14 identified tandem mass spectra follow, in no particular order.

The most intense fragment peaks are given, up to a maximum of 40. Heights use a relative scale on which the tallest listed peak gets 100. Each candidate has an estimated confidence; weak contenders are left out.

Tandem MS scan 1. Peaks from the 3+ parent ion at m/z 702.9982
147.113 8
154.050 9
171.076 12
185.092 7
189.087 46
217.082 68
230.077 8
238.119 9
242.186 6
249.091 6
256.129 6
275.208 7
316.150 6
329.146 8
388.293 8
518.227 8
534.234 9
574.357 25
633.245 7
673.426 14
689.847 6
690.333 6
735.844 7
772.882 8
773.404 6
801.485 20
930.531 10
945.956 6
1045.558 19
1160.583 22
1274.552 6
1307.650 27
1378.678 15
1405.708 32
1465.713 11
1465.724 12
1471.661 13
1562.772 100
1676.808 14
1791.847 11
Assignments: 147.113 [y1]; 275.208 [y2]; 388.293 [y3]; 574.357 [y5]; 673.426 [y6]; 801.485 [y8]; 930.531 [y9]; 1045.558 [y10]; 1160.583 [y11]; 1307.650 [y12]; 1378.678 [y13]; 689.847 [y13^2]; 1465.713 [y14]; 1562.772 [y15]; 1676.808 [y16]; 1791.847 [y17]; 945.956 [y18^2]; 217.082 [b2]; 316.150 [b3]; 772.882 [y15-18^2]; 189.087 [a2]; 185.092 [internal-PS]; 230.077 [internal-DN]; 238.119 [internal-PSA-18]; 242.186 [internal-LK]; 256.129 [internal-PSA]; 329.146 [internal-VDN]; 518.227 [internal-PSAFD]
Likeliest peptide: SEVDNPSAFDDEGAVGELKK
Reliability: almost certain
Modified residues: none | Calculated monoisotopic mass: 2105.9753 Da

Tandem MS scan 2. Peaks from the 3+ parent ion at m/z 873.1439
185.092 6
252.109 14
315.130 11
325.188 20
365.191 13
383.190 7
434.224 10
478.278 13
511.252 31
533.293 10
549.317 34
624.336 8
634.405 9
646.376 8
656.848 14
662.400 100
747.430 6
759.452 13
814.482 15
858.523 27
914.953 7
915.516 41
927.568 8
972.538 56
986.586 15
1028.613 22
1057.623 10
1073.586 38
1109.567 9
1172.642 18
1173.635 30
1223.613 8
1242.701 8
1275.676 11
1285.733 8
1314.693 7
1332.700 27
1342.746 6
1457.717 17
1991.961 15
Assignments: 434.224 [y4]; 533.293 [y5]; 646.376 [y6]; 747.430 [y7]; 915.516 [y9]; 972.538 [y10]; 1073.586 [y11]; 1275.676 [y13]; 1332.700 [y14]; 252.109 [b2]; 365.191 [b3]; 478.278 [b4]; 549.317 [b5]; 662.400 [b6]; 759.452 [b7]; 858.523 [b8]; 986.586 [b9]; 1057.623 [b10]; 1172.642 [b11]; 1285.733 [b12]; 1342.746 [b13]; 1314.693 [y14-18]; 634.405 [a6]; 315.130 [internal-QAD]; 325.188 [internal-PVQ]; 511.252 [internal-PVQAD]; 624.336 [internal-PVQADL]
Likeliest peptide: HNIIALPVQADLGTTTGPATLVESAK
Reliability: almost certain
Modified residues: none | Calculated monoisotopic mass: 2616.4123 Da

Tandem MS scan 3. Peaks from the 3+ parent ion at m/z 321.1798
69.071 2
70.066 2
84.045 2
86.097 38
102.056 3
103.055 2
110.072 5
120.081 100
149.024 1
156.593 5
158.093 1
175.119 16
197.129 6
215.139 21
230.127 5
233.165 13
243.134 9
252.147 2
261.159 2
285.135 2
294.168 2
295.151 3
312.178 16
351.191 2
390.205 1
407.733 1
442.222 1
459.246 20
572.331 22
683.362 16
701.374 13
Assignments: 175.119 [y1]; 312.178 [y2]; 156.593 [y2^2]; 459.246 [y3]; 230.127 [y3^2]; 572.331 [y4]; 701.374 [y5]; 351.191 [y5^2]; 407.733 [y6^2]; 261.159 [b2]; 390.205 [b3]; 158.093 [y1-17]; 294.168 [y2-18]; 295.151 [y2-17]; 442.222 [y3-17]; 683.362 [y5-18]; 233.165 [a2]; 215.139 [internal-IE-28]; 243.134 [internal-IE]; 285.135 [internal-FH]; 84.045 [imm. E-18]; 86.097 [imm. L/I]; 102.056 [imm. E]; 110.072 [imm. H]; 120.081 [imm. F]
Likeliest peptide: FIELFHR
Reliability: almost certain
Modified residues: none | Calculated monoisotopic mass: 960.5181 Da

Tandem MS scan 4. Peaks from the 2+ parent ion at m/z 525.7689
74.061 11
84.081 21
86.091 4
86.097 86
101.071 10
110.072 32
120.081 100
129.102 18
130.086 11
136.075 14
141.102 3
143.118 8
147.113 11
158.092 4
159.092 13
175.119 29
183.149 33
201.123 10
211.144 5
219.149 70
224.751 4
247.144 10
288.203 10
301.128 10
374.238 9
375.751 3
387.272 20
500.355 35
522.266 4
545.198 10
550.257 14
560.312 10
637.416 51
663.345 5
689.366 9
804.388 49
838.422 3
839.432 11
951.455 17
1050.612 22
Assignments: 147.113 [y1]; 374.238 [y3]; 689.366 [y5]; 804.388 [y6]; 951.455 [y7]; 247.144 [b2]; 129.102 [y1-18]; 130.086 [y1-17]; 219.149 [a2]; 301.128 [internal-WN]; 545.198 [internal-DEWN]; 84.081 [imm. K-17]; 86.097 [imm. L/I]; 120.081 [imm. F]; 159.092 [imm. W]
Likeliest peptide: VFDEWNIK
Reliability: almost certain
Modified residues: none | Calculated monoisotopic mass: 1049.5182 Da

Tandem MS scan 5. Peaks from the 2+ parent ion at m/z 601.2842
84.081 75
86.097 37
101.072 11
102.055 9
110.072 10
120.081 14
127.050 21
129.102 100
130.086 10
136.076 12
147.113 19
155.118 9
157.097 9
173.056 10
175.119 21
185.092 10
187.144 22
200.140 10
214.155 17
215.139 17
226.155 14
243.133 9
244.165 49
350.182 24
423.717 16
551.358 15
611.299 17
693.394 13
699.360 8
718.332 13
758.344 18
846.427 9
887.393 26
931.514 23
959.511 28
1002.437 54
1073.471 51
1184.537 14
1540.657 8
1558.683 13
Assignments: 175.119 [y1]; 611.299 [y4]; 1002.437 [y7]; 1073.471 [y8]; 200.140 [b2]; 84.081 [imm. K-17]; 86.097 [imm. L/I]; 102.055 [imm. E]; 120.081 [imm. F]; 136.076 [imm. Y]
Likeliest peptide: KADEFYC(+57.02)LR
Reliability: almost certain
Modified residues: carbamidomethylation on C7 | Calculated monoisotopic mass: 1200.5597 Da

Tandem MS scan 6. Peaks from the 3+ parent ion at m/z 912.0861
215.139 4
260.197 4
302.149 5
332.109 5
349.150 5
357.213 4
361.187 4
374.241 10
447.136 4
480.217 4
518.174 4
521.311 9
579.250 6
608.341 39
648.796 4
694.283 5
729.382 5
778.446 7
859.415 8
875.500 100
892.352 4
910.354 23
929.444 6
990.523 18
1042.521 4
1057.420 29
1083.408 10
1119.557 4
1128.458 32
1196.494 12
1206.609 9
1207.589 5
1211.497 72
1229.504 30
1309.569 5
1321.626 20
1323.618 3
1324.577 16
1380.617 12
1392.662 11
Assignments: 260.197 [y2]; 374.241 [y3]; 521.311 [y4]; 608.341 [y5]; 778.446 [y7]; 875.500 [y8]; 990.523 [y9]; 1119.557 [y10]; 1206.609 [y11]; 1321.626 [y12]; 1392.662 [y13]; 579.250 [b6]; 694.283 [b7]; 910.354 [b9]; 1057.420 [b10]; 1128.458 [b11]; 1229.504 [b12]; 357.213 [y3-17]; 892.352 [b9-18]; 1211.497 [b12-18]; 1324.577 [b13-18]; 215.139 [internal-TI]; 332.109 [internal-DSE]; 349.150 [internal-SFN]; 447.136 [internal-DSED]
Likeliest peptide: DSPAHADSEFATIADSEDPGISFNLK
Reliability: almost certain
Modified residues: none | Calculated monoisotopic mass: 2733.2406 Da

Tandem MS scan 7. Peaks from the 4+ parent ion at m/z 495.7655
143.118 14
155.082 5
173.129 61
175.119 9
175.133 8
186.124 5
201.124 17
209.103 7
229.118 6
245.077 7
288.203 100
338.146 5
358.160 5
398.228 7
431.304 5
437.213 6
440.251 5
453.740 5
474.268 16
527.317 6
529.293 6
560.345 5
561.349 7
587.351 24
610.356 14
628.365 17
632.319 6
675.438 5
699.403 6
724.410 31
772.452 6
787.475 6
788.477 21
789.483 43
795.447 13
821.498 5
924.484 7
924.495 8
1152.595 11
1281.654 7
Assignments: 175.119 [y1]; 288.203 [y2]; 474.268 [y4]; 587.351 [y5]; 724.410 [y6]; 795.447 [y7]; 398.228 [y7^2]; 924.495 [y8]; 1152.595 [y10]; 1281.654 [y11]; 527.317 [b5]; 628.365 [b6]; 699.403 [b7]; 453.740 [y8-18^2]; 632.319 [y11-18^2]; 610.356 [b6-18]; 143.118 [a2]; 201.124 [internal-LD-28]; 209.103 [internal-AH]; 229.118 [internal-LD]; 245.077 [internal-ED]; 338.146 [internal-EAH]; 358.160 [internal-EDL]; 437.213 [internal-HIAD]
Likeliest peptide: GLKLDTAEDLEAHIADLR
Reliability: almost certain
Modified residues: none | Calculated monoisotopic mass: 1979.0324 Da

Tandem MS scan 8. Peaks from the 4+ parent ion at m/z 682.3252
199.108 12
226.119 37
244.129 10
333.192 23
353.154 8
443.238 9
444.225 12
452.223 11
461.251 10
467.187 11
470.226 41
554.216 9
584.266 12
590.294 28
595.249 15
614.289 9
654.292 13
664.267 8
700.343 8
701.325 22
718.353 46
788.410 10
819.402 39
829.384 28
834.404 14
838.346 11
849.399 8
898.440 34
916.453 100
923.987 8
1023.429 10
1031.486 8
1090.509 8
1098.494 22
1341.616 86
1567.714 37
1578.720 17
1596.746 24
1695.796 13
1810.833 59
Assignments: 333.192 [y2]; 461.251 [y3]; 590.294 [y4]; 718.353 [y5]; 819.402 [y6]; 916.453 [y7]; 1031.486 [y8]; 244.129 [b3]; 788.410 [b7]; 1090.509 [b10]; 614.289 [b11^2]; 1341.616 [b12]; 1596.746 [b15]; 1695.796 [b16]; 1810.833 [b17]; 443.238 [y3-18]; 444.225 [y3-17]; 700.343 [y5-18]; 701.325 [y5-17]; 898.440 [y7-18]; 226.119 [b3-18]; 1578.720 [b15-18]; 199.108 [internal-PT]; 470.226 [internal-PTGVD]; 584.266 [internal-PTQEQ]
Likeliest peptide: GSVFLFHAC(+57.02)AHNPTGVDPTQEQWK
Reliability: almost certain
Modified residues: carbamidomethylation on C9 | Calculated monoisotopic mass: 2725.2707 Da

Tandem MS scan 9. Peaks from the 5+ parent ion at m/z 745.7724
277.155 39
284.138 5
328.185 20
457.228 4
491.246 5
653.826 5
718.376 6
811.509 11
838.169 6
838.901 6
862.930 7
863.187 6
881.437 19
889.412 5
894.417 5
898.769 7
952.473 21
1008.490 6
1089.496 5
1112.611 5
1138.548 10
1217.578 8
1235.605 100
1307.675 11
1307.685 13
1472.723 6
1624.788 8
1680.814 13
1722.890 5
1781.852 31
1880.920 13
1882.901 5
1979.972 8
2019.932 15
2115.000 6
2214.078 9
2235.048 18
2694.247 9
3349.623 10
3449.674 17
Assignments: 718.376 [y6]; 881.437 [y7]; 952.473 [y8]; 1138.548 [y9]; 1235.605 [y10]; 653.826 [y11^2]; 1680.814 [y15]; 1781.852 [y16]; 1880.920 [y17]; 2694.247 [y25]; 898.769 [y25^3]; 3349.623 [y31]; 277.155 [b2]; 491.246 [b4]; 284.138 [internal-PW]; 328.185 [internal-LVD]; 457.228 [internal-DLVE]
Likeliest peptide: YLVDLVEAKPTAEGDDKVTGPGYAPWAYNKEEAK
Reliability: highly likely
Modified residues: none | Calculated monoisotopic mass: 3723.8308 Da

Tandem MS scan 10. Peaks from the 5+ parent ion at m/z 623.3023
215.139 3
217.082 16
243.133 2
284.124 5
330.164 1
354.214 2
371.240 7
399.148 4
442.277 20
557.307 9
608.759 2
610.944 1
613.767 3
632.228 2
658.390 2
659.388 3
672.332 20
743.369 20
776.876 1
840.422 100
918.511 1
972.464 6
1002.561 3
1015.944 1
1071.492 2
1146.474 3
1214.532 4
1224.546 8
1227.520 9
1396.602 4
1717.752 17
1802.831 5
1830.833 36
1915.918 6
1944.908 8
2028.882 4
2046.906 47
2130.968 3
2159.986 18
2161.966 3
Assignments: 371.240 [y3]; 442.277 [y4]; 557.307 [y5]; 672.332 [y6]; 743.369 [y7]; 840.422 [y8]; 217.082 [b2]; 330.164 [b3]; 776.876 [b14^2]; 1802.831 [b16]; 2046.906 [b18]; 2159.986 [b19]; 354.214 [y3-17]; 2028.882 [b18-18]; 1071.492 [b19-18^2]; 215.139 [internal-TL]; 243.133 [internal-EL]; 284.124 [internal-PAD]; 399.148 [internal-PADD]
Likeliest peptide: SELGYTLHGDDKVHSYEDIIPADDAPVR
Reliability: highly likely
Modified residues: none | Calculated monoisotopic mass: 3111.4785 Da

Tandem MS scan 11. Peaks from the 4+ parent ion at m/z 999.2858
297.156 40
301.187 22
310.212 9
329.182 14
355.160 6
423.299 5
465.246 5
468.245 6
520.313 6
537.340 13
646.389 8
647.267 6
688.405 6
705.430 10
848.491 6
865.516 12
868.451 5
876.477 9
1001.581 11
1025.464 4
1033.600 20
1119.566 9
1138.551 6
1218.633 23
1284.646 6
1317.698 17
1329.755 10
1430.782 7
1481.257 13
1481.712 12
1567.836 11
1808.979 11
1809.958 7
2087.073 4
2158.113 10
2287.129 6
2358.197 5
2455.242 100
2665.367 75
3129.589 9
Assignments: 646.389 [y6]; 876.477 [y8]; 1119.566 [y10]; 1218.633 [y11]; 1317.698 [y12]; 1430.782 [y13]; 1567.836 [y14]; 1808.979 [y17]; 2087.073 [y19]; 2158.113 [y20]; 2287.129 [y21]; 2358.197 [y22]; 2455.242 [y23]; 1284.646 [y24^2]; 2665.367 [y25]; 1481.257 [y28^2]; 3129.589 [y30]; 329.182 [b4]; 865.516 [b9]; 1033.600 [b11]; 1329.755 [b14]; 848.491 [b9-17]; 301.187 [a4]; 297.156 [internal-PAQ]; 310.212 [internal-PVL]; 465.246 [internal-PAPAQ]; 537.340 [internal-PVLLN]; 647.267 [internal-PAEAYD]
Likeliest peptide: TAGVPVLLNPAPAQPLPAEAYDGLAHLVVNETEASILSR
Reliability: highly likely
Modified residues: none | Calculated monoisotopic mass: 3993.1211 Da

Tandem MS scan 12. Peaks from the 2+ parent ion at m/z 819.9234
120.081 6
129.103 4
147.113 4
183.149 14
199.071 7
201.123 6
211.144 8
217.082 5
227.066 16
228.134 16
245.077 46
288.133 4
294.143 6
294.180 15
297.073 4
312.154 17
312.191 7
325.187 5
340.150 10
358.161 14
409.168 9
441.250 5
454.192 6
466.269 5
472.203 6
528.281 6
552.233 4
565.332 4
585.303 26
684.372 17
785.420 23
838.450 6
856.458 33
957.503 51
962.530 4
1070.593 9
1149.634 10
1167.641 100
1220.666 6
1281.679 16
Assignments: 147.113 [y1]; 294.180 [y2]; 441.250 [y3]; 528.281 [y4]; 585.303 [y5]; 684.372 [y6]; 785.420 [y7]; 856.458 [y8]; 957.503 [y9]; 1070.593 [y10]; 1167.641 [y11]; 1281.679 [y12]; 245.077 [b2]; 358.161 [b3]; 472.203 [b4]; 129.103 [y1-18]; 838.450 [y8-18]; 1149.634 [y11-18]; 227.066 [b2-18]; 340.150 [b3-18]; 454.192 [b4-18]; 552.233 [b5-17]; 217.082 [a2]; 183.149 [internal-PL-28]; 201.123 [internal-TV]; 211.144 [internal-PL]; 228.134 [internal-IN]; 312.191 [internal-PLT]; 325.187 [internal-INP]; 120.081 [imm. F]
Likeliest peptide: EDINPLTATVGSFFK
Reliability: almost certain
Modified residues: none | Calculated monoisotopic mass: 1637.8301 Da

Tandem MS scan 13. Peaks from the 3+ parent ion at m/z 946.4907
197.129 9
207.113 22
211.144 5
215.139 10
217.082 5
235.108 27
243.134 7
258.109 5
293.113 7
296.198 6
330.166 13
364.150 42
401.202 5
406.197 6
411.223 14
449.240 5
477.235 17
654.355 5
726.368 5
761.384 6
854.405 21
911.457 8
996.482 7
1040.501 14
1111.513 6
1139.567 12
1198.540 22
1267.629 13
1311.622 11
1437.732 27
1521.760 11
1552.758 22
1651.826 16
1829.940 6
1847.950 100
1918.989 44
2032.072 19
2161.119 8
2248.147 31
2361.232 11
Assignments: 654.355 [y5]; 911.457 [y7]; 1040.501 [y8]; 1139.567 [y9]; 1267.629 [y10]; 1437.732 [y12]; 1552.758 [y13]; 1651.826 [y14]; 1847.950 [y16]; 1918.989 [y17]; 2032.072 [y18]; 2161.119 [y19]; 2248.147 [y20]; 2361.232 [y21]; 235.108 [b2]; 364.150 [b3]; 477.235 [b4]; 1829.940 [y16-18]; 207.113 [a2]; 449.240 [a4]; 197.129 [internal-PV]; 215.139 [internal-EI-28]; 217.082 [internal-SE]; 243.134 [internal-EI]; 258.109 [internal-EQ]; 293.113 [internal-YE]; 296.198 [internal-PVV]; 330.166 [internal-LSE]; 401.202 [internal-SELA]; 406.197 [internal-YEI]; 411.223 [internal-ELAP]
Likeliest peptide: AYEILSELAPVVDGLQVEQETSYRK
Reliability: almost certain
Modified residues: none | Calculated monoisotopic mass: 2836.4495 Da

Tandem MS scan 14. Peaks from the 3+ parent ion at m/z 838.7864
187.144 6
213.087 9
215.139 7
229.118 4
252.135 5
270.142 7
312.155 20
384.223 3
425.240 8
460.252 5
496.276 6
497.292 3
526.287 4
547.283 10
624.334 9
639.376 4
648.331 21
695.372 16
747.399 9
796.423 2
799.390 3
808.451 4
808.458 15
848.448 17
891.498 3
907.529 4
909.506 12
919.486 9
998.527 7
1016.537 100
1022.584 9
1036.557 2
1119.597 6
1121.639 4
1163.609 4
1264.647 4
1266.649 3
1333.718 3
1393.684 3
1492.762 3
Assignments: 460.252 [y5]; 547.283 [y6]; 648.331 [y7]; 747.399 [y8]; 848.448 [y9]; 919.486 [y10]; 1016.537 [y11]; 1163.609 [y12]; 1264.647 [y13]; 1393.684 [y14]; 1492.762 [y15]; 215.139 [b2]; 526.287 [b5]; 639.376 [b6]; 909.506 [b9]; 1022.584 [b10]; 998.527 [y11-18]; 891.498 [b9-18]; 187.144 [a2]; 213.087 [internal-PD]; 229.118 [internal-VE]; 312.155 [internal-PDV]; 384.223 [internal-IAQA]; 425.240 [internal-PDVI]; 496.276 [internal-PDVIA]; 624.334 [internal-PDVIAQ]
Likeliest peptide: LTPDVIAQAIVETFPATVTSGNAAK
Reliability: almost certain
Modified residues: none | Calculated monoisotopic mass: 2513.3377 Da

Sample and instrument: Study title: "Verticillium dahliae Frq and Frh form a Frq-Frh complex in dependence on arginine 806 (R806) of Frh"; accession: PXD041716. The specimen is from Verticillium dahliae JR2. Proteolytic enzyme: trypsin. Analysis was carried out on Q Exactive HF. The peak lists were processed by MaxQuant, which moves fragments of known charge to their 1+ m/z.